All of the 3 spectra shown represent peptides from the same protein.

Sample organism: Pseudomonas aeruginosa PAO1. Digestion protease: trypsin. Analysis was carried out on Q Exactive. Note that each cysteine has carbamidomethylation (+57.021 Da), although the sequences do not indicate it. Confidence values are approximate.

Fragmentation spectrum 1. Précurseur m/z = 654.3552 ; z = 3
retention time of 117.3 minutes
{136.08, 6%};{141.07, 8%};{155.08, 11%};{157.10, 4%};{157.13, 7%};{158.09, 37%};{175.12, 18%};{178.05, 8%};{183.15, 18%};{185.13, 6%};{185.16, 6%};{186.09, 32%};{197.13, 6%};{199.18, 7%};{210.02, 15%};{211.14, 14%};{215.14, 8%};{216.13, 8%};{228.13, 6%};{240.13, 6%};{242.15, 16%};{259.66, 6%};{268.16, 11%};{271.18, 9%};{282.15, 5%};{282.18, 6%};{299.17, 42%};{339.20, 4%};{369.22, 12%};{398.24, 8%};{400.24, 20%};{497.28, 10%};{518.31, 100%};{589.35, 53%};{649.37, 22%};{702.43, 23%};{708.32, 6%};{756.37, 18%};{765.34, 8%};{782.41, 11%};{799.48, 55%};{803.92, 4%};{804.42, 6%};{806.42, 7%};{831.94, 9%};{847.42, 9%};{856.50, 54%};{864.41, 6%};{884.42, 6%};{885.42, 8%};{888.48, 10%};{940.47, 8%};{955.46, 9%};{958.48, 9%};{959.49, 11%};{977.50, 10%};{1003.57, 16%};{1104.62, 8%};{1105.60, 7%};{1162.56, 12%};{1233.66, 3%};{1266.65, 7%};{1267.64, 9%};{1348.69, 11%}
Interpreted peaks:
175.12	y1+
518.31	y4+
259.66	y4++
589.35	y5+
702.43	y6+
799.48	y7+
400.24	y7++
856.50	y8+
1003.57	y9+
1104.62	y10+
1233.66	y11+
1348.69	y12+
782.41	y14++
831.94	y15++
888.48	y16++
186.09	b2+
299.17	b3+
398.24	b4+
958.48	b9+
1162.56	b11+
282.15	b3-NH3+
940.47	b9-H2O+
158.09	a2+
271.18	a3+
155.08	int GP
157.13	int AL-CO
183.15	int PL-CO
185.13	int AL
197.13	int PV
211.14	int PL
216.13	int SK
268.16	int GPL
282.18	int PLA
339.20	int GPLA
Best candidate: NALVSKDETFGPLAPVFR, confident

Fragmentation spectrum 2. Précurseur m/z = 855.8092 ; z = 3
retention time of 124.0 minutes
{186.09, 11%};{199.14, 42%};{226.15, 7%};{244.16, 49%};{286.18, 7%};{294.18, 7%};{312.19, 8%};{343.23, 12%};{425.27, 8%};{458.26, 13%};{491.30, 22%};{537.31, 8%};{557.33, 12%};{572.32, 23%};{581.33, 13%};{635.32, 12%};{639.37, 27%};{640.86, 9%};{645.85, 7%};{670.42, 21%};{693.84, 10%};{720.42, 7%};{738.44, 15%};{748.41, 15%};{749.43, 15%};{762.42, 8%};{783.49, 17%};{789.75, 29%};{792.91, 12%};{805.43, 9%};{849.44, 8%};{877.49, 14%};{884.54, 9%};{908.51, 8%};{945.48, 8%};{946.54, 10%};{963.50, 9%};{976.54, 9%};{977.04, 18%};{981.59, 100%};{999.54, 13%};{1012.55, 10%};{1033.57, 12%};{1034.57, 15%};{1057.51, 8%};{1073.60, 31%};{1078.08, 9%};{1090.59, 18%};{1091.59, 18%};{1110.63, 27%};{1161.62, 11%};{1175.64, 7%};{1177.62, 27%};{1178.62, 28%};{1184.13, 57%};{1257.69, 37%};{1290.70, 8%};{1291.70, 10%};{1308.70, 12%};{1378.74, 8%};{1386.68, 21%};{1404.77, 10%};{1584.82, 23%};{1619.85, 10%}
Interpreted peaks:
244.16	y2+
343.23	y3+
458.26	y4+
557.33	y5+
670.42	y6+
783.49	y7+
884.54	y8+
981.59	y9+
491.30	y9++
1110.63	y10+
1257.69	y11+
1404.77	y12+
1619.85	y15+
1184.13	y23++
199.14	b2+
286.18	b3+
762.42	b8+
946.54	b10+
1161.62	b13+
581.33	b13++
1308.70	b14+
1584.82	b16+
792.91	b16++
226.15	y2-H2O+
1175.64	y23-NH3++
572.32	b13-H2O++
1290.70	b14-H2O+
645.85	b14-H2O++
294.18	int PTI-H2O
312.19	int PTI
425.27	int PTIL
639.37	int PTILVD
1291.70	b14-H2O+ 13C
Best candidate: VVSGGKPHALGGTFFEPTILVDVPK, confident

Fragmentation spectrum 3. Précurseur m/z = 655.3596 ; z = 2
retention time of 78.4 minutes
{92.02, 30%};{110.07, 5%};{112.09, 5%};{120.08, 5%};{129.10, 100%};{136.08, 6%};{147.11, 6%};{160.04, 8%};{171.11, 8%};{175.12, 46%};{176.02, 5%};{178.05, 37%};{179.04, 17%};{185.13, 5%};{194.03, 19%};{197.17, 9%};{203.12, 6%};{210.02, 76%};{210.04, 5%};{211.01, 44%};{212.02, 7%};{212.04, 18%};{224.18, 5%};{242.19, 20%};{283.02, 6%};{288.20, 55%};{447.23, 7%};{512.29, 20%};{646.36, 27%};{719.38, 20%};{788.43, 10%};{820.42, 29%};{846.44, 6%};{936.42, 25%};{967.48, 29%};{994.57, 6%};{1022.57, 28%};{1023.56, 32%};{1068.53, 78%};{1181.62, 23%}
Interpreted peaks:
175.12	y1+
719.38	y7+
820.42	y8+
967.48	y9+
1068.53	y10+
1181.62	y11+
242.19	b2+
224.18	b2-H2O+
646.36	prec-H2O++
112.09	imm R-NH3
120.08	imm F
Best candidate: KLTFTGSTEIGR, confident

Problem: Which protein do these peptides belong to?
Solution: Glutarate-semialdehyde dehydrogenase (davD, Q9I6M5).

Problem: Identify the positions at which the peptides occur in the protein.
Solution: KLTFTGSTEIGR (228-239), VVSGGKPHALGGTFFEPTILVDVPK (354-378), NALVSKDETFGPLAPVFR (379-396).

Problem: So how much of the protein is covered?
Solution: Coverage by residue: 55 of 483 (11%).